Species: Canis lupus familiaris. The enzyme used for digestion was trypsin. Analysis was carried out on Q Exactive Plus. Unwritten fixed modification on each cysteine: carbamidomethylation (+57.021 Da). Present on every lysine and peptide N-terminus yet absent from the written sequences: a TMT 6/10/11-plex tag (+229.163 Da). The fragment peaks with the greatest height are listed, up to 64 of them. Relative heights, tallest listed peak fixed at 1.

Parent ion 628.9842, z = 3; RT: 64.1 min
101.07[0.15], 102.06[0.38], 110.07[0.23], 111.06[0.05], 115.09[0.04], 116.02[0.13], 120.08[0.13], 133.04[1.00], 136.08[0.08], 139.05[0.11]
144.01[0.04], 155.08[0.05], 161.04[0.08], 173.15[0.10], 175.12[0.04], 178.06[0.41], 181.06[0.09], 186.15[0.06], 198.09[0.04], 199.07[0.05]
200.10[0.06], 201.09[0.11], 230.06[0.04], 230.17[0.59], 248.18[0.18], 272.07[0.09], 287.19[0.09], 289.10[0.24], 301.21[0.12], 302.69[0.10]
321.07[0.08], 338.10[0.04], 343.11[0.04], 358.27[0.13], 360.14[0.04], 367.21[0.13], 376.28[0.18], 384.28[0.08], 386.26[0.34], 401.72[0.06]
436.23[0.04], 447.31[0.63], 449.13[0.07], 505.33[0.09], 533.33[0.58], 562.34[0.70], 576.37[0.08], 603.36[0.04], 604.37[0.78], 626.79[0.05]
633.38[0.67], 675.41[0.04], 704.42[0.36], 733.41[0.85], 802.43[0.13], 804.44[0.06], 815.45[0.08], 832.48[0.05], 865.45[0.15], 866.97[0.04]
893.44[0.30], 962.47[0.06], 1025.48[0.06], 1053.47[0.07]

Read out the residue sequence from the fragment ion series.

Charge 3+ and m/z 628.9842 put the neutral mass of the precursor at 1883.931 Da.

The y ladder begins at 19.018 (water plus a proton) and is read from the C-terminus:
y2 447.31: +428.29 = a gap that could be A + K(+229.16)
y3 562.34: +115.03 = D
y4 633.38: +71.04 = A
y5 704.42: +71.04 = A
y6 832.48: +128.06 = Q
The whole peptide (MH+) lies 1052.46 above the last y ion, matching an unassigned stretch

Series: b; read from: N-terminus; start: a proton (1.007):
b1 287.19: +286.18 = G with the terminal +229.16
b2 386.26: +99.07 = V
b3 533.33: +147.07 = F
b4 604.37: +71.04 = A
b5 733.41: +129.04 = E
b6 893.44: +160.03 = C(+57.02)
b7 1053.47: +160.03 = C(+57.02)

What the steps support is GVFAECCQAAD{428.29}; they leave the rest open.

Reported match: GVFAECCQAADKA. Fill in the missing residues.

428.29: K[TMT6plex]A, 428.295 by calculation
Its calculated mass is 1883.928 Da, and the precursor gives 1883.931.

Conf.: 0.99
Peaks accounted for: 101.07 imm(Q) | 102.06 imm(E) | 120.08 imm(F) | 133.04 imm(C(cam)) | 200.10 internal QA | 201.09 internal AE | 230.17 tag ion | 287.19 b1 | 289.10 internal CQ | 321.07 internal CC | 358.27 a2 | 360.14 internal CQA | 386.26 b2 | 447.31 y2 | 449.13 internal CCQ | 505.33 a3 | 533.33 b3 | 562.34 y3 | 576.37 a4 | 604.37 b4 | 633.38 y4 | 704.42 y5 | 733.41 b5 | 815.45 y6-NH3 | 832.48 y6 | 865.45 a6 | 893.44 b6 | 1053.47 b7